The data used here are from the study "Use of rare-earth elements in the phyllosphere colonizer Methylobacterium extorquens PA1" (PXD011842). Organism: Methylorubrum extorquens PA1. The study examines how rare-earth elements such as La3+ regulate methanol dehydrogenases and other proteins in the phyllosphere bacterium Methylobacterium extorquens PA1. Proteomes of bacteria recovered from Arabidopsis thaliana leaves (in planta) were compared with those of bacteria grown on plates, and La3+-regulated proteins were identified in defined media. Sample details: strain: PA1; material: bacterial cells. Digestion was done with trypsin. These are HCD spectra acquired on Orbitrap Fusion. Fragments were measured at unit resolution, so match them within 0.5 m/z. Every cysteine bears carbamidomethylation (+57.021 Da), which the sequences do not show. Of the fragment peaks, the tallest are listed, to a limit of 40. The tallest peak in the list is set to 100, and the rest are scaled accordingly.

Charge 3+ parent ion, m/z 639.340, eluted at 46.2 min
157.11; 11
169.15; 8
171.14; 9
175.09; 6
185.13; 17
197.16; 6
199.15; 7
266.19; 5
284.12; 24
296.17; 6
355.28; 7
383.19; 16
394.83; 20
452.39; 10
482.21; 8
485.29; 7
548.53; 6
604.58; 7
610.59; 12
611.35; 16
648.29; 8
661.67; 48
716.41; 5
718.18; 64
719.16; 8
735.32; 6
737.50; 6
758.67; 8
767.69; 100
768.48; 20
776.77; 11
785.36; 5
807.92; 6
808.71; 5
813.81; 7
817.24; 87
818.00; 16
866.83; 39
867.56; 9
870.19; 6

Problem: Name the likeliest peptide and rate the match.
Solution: SPVVVLTTTDDSREIQR (firm)

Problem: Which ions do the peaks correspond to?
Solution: 767.69 (y13++); 817.24 (y14++); 718.18 (y12++); 661.67 (y11++); 866.83 (y15++); 284.12 (b3); 394.83 (y6++); 185.13 (b2); 383.19 (b4); 610.59 (y16+++ or y10++); 157.11 (a2 or y1-H2O); 452.39 (y7++); 482.21 (b5); 175.09 (y1); 266.19 (b3-H2O)

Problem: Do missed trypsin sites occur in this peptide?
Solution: The missed-cleavage count is 1, with no cut after R13.

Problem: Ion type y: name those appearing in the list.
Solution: y1, y6, y7, y11, y12, y13, y14 and y15.